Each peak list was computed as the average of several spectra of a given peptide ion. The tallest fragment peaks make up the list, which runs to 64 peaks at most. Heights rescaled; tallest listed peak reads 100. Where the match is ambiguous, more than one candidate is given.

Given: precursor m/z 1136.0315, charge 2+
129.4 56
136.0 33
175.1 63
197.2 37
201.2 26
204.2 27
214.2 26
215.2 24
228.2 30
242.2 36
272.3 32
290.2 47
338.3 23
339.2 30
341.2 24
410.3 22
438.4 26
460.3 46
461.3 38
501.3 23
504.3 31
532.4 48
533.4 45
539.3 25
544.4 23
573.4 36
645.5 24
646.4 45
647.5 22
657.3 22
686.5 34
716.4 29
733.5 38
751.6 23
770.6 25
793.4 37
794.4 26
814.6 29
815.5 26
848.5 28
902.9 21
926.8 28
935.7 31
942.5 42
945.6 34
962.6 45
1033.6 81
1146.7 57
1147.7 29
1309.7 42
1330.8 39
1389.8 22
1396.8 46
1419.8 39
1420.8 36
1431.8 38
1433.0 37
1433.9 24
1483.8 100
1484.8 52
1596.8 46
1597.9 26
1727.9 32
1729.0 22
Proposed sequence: ATSVGQMISSYLANDSQLDDR - near certain, 99%
Modifications: none
Molecular formula: C93H151N27O37S
Explained intensity: 48%
Cleavages seen: 12 of 20
Labelled peaks: {"y1 +R": 175.1, "y2 +D": 290.2, "y5 +QLD": 646.4, "y6 +S": 733.5, "y7 +D": 848.5, "y9 +AN": 1033.6, "y10 +L": 1146.7, "y11 +Y": 1309.7, "y12 +S": 1396.8, "y13 +S": 1483.8, "y14 +I": 1596.8, "y15 +M": 1727.9, "b6": 544.4, "y2-H2O": 272.3, "y4-NH3": 501.3, "y6-NH3": 716.4, "b3-H2O": 242.2, "b4-H2O": 341.2, "b7-H2O": 657.3, "b8-H2O": 770.6, "b10-NH3 or y8-NH3": 945.6, "b10 or y8": 962.6, "imm. Y": 136.0, "y10 isotope": 1147.7, "y13 isotope": 1484.8, "y14 isotope": 1597.9, "y15 isotope": 1729.0}

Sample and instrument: Species sampled: Zea mays. Peptides were fragmented with HCD. Low-resolution MS/MS; allow 0.5 m/z on fragment masses.